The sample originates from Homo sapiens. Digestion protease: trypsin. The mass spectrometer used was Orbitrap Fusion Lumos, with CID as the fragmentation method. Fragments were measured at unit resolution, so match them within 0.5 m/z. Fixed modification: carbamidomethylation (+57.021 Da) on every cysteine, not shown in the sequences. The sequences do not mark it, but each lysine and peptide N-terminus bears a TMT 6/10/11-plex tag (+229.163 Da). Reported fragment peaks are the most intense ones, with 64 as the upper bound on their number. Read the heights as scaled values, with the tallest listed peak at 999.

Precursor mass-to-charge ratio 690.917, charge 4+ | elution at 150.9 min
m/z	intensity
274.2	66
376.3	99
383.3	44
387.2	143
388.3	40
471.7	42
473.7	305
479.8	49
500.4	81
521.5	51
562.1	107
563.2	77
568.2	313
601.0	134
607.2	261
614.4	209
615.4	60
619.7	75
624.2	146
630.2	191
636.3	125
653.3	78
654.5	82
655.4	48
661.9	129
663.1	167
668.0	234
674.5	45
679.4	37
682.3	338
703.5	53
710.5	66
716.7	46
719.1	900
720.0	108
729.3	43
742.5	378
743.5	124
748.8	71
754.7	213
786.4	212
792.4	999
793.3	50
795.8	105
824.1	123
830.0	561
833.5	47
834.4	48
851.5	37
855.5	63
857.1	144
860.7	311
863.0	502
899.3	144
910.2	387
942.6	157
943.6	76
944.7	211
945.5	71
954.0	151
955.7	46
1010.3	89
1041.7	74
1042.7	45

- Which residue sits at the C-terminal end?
  Arginine (R).

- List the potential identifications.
  YIFPTLDKPSVVSLQNLIVR
Reliability: 99%
Other candidates: none found

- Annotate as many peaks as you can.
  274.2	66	y2
376.3	99	unassigned
383.3	44	unassigned
387.2	143	y3
388.3	40	y3 M+1
471.7	42	unassigned
473.7	305	unassigned
479.8	49	unassigned
500.4	81	y4
521.5	51	y9++
562.1	107	unassigned
563.2	77	unassigned
568.2	313	unassigned
601.0	134	unassigned
607.2	261	unassigned
614.4	209	y5 or y11++
615.4	60	unassigned
619.7	75	unassigned
624.2	146	unassigned
630.2	191	unassigned
636.3	125	unassigned
653.3	78	b3
654.5	82	unassigned
655.4	48	unassigned
661.9	129	unassigned
663.1	167	y12++
668.0	234	unassigned
674.5	45	unassigned
679.4	37	unassigned
682.3	338	unassigned
703.5	53	unassigned
710.5	66	unassigned
716.7	46	unassigned
719.1	900	b8++
720.0	108	unassigned
729.3	43	unassigned
742.5	378	y6
743.5	124	y6 M+1
748.8	71	unassigned
754.7	213	unassigned
786.4	212	unassigned
792.4	999	unassigned
793.3	50	unassigned
795.8	105	unassigned
824.1	123	unassigned
830.0	561	unassigned
833.5	47	b5-H2O
834.4	48	unassigned
851.5	37	b5
855.5	63	y7
857.1	144	unassigned
860.7	311	b11++
863.0	502	unassigned
899.3	144	y14++
910.2	387	b12++
942.6	157	y8
943.6	76	y8 M+1
944.7	211	b13-H2O++
945.5	71	unassigned
954.0	151	b13++
955.7	46	y15++
1010.3	89	b14++
1041.7	74	y9
1042.7	45	y9 M+1

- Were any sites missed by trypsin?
  It has none.

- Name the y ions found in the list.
  y2, y3, y4, y6, y7, y8, y9, y12, y14 and y15.